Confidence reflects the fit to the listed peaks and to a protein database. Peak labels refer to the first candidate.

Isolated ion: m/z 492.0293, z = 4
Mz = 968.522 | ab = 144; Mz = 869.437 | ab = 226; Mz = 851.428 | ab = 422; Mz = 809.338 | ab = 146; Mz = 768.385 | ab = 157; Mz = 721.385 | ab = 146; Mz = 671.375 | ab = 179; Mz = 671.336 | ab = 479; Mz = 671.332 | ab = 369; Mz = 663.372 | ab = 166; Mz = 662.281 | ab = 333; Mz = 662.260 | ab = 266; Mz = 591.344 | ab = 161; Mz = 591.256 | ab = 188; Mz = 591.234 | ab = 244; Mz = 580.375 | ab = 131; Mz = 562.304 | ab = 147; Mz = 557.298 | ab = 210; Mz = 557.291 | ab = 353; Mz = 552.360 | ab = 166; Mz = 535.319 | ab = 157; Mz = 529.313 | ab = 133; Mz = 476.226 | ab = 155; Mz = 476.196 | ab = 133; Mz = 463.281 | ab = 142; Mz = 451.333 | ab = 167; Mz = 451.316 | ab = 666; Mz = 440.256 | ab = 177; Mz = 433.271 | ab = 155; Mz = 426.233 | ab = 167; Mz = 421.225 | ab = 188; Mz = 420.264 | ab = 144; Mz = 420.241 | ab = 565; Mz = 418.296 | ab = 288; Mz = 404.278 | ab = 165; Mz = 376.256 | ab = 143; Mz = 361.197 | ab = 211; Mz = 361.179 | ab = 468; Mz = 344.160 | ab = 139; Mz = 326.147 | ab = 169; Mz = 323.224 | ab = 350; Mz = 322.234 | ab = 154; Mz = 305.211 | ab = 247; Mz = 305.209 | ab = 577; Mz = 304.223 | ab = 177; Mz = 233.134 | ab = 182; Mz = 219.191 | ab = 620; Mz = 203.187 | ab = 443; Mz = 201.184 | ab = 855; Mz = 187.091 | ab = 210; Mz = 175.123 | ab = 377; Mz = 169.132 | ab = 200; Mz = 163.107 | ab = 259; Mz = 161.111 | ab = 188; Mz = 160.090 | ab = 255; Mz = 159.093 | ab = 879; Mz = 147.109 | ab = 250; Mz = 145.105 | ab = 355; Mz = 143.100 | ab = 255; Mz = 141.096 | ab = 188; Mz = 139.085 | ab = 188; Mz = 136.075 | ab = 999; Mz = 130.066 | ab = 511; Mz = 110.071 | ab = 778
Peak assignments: 451.316: y1, 552.360: y2, 433.271: b1, 663.372: b3, 136.075: immonium Y, 305.211: intact tag
Candidates:
1. [iTRAQ8plex]-QTEPVIDYYTK[iTRAQ8plex] - fairly confident
Elemental formula: C76[13C]14H141N19[15N]2O27
Theoretical neutral mass: 1964.0716 Da
Precursor mass error: +8.4 ppm
Matched intensity: 13%
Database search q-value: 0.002
Species: Arachis hypogaea
Neutral mass: 1964.088 Da
Residues the ladder does not order: T2-E3, P4-Y9

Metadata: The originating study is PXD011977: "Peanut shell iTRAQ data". In terms of species, the sample is from Arachis hypogaea. Conditions of this sample: run type: fraction series; material: shell; extract: high-pH reversed-phase peptide fraction; itraq channels: mixed treatment conditions. Enzymatic digestion was performed using trypsin. The data come from TripleTOF 5600.